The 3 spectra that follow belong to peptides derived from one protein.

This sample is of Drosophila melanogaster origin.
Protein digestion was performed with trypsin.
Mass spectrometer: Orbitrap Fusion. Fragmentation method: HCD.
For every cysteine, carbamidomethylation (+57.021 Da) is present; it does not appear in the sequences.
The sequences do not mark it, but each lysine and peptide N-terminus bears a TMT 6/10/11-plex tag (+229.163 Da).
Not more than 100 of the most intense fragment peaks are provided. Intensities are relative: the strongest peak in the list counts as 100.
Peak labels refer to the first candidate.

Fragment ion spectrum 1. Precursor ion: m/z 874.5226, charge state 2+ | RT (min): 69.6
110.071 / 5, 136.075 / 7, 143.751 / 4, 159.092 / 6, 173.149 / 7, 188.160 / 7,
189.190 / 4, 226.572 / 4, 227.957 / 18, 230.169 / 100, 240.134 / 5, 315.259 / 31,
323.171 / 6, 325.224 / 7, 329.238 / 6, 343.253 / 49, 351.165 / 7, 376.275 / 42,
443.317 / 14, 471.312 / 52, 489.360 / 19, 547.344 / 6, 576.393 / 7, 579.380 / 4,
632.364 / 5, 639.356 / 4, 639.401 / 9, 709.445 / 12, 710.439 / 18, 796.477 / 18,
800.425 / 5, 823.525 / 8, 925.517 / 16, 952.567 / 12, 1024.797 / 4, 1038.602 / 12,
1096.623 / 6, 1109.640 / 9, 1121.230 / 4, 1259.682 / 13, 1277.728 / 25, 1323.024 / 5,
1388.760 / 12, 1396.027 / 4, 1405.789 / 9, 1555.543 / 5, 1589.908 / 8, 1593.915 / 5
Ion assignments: 376.28 is y(1) +K | 489.36 is y(2) +L | 709.45 is y(4) +GY | 796.48 is y(5) +S | 925.52 is y(6) +E | 1038.60 is y(7) +L | 1109.64 is y(8) +A | 1277.73 is y(10) +PA | 1405.79 is y(11) +Q | 343.25 is b(1) +I | 471.31 is b(2) +Q | 639.40 is b(4) +PA | 710.44 is b(5) +A | 823.53 is b(6) +L | 952.57 is b(7) +E | 1096.62 is b(9) +SG | 1259.68 is b(10) +Y | 1388.76 is y(11)-NH3 | 315.26 is a(1) | 443.32 is a(2) | 240.13 is internal PAA | 136.08 is Imm-Y | 230.17 is intact tag
Leading candidate: IQPAALESGYLK, 0.99

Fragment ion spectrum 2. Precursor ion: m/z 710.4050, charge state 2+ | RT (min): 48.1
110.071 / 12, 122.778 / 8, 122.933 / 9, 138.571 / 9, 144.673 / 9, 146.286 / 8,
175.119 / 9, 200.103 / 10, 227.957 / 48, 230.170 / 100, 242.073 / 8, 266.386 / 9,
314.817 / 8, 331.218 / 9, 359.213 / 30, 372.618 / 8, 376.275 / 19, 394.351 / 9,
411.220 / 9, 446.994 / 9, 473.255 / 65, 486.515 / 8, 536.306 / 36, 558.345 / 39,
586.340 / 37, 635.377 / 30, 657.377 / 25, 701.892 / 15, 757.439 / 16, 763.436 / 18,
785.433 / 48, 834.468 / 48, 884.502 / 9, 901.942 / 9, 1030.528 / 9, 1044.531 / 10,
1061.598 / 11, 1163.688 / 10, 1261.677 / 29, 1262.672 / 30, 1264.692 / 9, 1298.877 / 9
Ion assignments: 376.28 is y(1) +K | 536.31 is y(2) +C | 635.38 is y(3) +V | 763.44 is y(4) +Q | 834.47 is y(5) +A | 1061.60 is y(7) +NI | 359.21 is b(1) +E | 473.26 is b(2) +N | 586.34 is b(3) +I | 657.38 is b(4) +A | 785.43 is b(5) +Q | 884.50 is b(6) +V | 1044.53 is b(7) +C | 331.22 is a(1) | 558.35 is a(3) | 757.44 is a(5) | 701.89 is parent-NH3(2+) | 200.10 is internal AQ | 230.17 is intact tag
Leading candidate: ENIAQVCK, 0.99

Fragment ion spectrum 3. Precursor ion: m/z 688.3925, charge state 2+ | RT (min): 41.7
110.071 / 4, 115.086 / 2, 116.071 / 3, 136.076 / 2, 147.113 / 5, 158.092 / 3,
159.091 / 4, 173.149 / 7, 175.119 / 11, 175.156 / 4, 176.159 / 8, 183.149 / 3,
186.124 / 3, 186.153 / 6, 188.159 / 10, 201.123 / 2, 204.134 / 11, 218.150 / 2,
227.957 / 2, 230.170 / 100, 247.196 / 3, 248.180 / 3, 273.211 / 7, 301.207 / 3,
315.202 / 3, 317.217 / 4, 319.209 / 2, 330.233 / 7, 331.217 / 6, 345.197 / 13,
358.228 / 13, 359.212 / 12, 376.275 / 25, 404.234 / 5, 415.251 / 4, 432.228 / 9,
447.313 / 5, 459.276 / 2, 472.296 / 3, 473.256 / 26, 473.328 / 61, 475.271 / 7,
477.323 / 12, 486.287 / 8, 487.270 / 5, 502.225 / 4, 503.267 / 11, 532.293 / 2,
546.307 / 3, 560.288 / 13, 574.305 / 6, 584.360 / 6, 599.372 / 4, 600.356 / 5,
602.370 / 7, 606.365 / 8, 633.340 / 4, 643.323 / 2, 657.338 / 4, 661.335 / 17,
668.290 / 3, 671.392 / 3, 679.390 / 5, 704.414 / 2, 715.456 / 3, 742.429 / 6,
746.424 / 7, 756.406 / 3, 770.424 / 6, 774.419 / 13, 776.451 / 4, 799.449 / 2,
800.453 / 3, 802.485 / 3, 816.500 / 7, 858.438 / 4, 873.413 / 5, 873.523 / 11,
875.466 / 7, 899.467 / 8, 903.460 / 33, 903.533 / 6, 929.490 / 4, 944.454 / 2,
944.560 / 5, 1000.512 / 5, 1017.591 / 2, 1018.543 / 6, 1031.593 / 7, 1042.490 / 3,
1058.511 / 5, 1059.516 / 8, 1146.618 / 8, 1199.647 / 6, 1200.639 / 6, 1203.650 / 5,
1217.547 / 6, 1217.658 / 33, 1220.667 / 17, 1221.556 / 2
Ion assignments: 376.28 is y(1) +K | 473.33 is y(2) +P | 602.37 is y(3) +E | 715.46 is y(4) +L | 802.49 is y(5) +S | 903.53 is y(6) +T | 358.23 is b(1) +Q | 473.26 is b(2) +D | 574.31 is b(3) +T | 661.34 is b(4) +S | 774.42 is b(5) +L | 903.46 is b(6) +E | 1000.51 is b(7) +P | 584.36 is y(3)-H2O | 643.32 is b(4)-H2O | 756.41 is b(5)-H2O | 330.23 is a(1) | 546.31 is a(3) | 633.34 is a(4) | 746.42 is a(5) | 875.47 is a(6) | 679.39 is parent-H2O(2+) | 230.17 is intact tag
Leading candidate: QDTSLEPK, 0.99

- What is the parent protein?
  Enhancer of mRNA-decapping protein 4 homolog (Ge-1, Q9VKK1).

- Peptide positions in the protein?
  IQPAALESGYLK (296-307), QDTSLEPK (936-943), ENIAQVCK (1053-1060).

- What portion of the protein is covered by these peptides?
  Coverage by residue: 28 of 1354 (2%).